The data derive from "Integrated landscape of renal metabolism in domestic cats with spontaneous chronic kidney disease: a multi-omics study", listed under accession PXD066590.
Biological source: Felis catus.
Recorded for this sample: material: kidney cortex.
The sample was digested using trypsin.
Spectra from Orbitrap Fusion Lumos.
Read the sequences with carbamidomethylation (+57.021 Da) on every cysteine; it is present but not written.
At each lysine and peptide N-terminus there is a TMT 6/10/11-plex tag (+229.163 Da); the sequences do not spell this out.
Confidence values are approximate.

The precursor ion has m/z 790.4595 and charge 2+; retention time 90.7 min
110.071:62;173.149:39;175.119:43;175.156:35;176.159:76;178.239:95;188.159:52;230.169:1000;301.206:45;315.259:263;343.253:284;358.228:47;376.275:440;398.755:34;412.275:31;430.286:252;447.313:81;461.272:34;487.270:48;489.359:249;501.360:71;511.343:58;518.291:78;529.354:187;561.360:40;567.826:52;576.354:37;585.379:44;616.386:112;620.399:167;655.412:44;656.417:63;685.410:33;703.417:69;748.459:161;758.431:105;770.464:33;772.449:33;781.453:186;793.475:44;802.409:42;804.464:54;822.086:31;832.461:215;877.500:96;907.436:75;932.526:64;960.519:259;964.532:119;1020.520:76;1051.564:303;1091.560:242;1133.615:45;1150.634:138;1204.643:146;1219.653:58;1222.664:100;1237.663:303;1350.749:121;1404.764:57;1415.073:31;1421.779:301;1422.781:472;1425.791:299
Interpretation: ISVSSEQMLK, 0.99
Elemental formula: C63[13C]8H124N14[15N]2O21S
Precursor error: -0.8 ppm
From protein: Carbonic anhydrase (CA2, A0ABI7XXQ5)
Protein positions: 218-227
Protein's organism: Felis catus
Measured neutral mass: 1578.904 Da
Explained peaks:
y1	376.275
y2	489.359
y3	620.399
y4	748.459
y5	877.500
y6	964.532
y7	1051.564
y8	1150.634
y9	1237.663
b1	343.253
b2	430.286
b3	529.354
b4	616.386
b5	703.417
b6	832.461
b7	960.519
b8	1091.560
b9	1204.643
y8-NH3	1133.615
y9-H2O	1219.653
b2-H2O	412.275
b3-H2O	511.343
b5-H2O	685.410
a1	315.259
a3	501.360
a6	804.464
a7	932.526
precursor-H2O++	781.453
intact tag	230.169